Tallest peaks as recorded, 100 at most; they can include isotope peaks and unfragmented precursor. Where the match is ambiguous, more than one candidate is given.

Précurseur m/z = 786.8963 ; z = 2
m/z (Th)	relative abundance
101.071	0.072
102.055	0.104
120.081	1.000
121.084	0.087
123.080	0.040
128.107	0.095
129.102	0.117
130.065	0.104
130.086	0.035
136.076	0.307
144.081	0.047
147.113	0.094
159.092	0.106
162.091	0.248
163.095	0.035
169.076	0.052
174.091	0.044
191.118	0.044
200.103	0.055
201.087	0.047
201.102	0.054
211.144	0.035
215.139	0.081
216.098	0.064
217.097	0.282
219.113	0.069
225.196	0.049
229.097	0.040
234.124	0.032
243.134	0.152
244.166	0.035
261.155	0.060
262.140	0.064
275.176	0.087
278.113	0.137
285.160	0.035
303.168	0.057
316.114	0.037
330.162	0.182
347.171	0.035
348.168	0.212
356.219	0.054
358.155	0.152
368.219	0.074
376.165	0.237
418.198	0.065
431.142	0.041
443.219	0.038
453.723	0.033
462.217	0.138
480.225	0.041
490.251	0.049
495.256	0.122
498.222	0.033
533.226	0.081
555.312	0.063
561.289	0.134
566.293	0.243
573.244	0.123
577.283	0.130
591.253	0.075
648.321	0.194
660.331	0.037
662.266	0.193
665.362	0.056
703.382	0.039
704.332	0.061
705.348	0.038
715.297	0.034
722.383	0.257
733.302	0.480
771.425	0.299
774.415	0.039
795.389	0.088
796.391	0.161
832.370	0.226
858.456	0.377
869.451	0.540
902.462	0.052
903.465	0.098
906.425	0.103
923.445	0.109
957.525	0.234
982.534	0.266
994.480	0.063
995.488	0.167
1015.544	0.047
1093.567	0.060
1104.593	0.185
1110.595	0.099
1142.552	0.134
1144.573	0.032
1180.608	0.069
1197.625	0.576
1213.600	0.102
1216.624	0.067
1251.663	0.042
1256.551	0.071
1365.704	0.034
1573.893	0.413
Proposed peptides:
- [Acetyl]-FWSQIFGVAFSNK, fair
Peak assignments:
101.07	immonium Q
120.08	immonium F
121.08	immonium F isotope
129.10	y1-H2O
130.09	y1-NH3
147.11	y1
159.09	immonium W
162.09	a1
163.10	a1 isotope
261.16	y2
348.17	a2
358.16	b2-H2O
376.17	b2
495.26	y4
566.29	y5
573.24	b4-H2O
591.25	b4
665.36	y6
722.38	y7
869.45	y8
982.53	y9
1093.57	y10-NH3
1110.60	y10
1180.61	y11-NH3
1197.63	y11
1365.70	y12-H2O

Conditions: The analysed material came from Nicotiana benthamiana. Experimental condition: material: leaf nuclear fractions and isolated Cajal bodies; extract: fluorescence-activated sorted nuclei and particles, crosslink reversed; method: label-free, Orbitrap Exploris 480, top20 HCD; pooled peak list. Protease used: trypsin. Processing: isotope clusters collapsed and converted to charge 1; other peaks left as measured.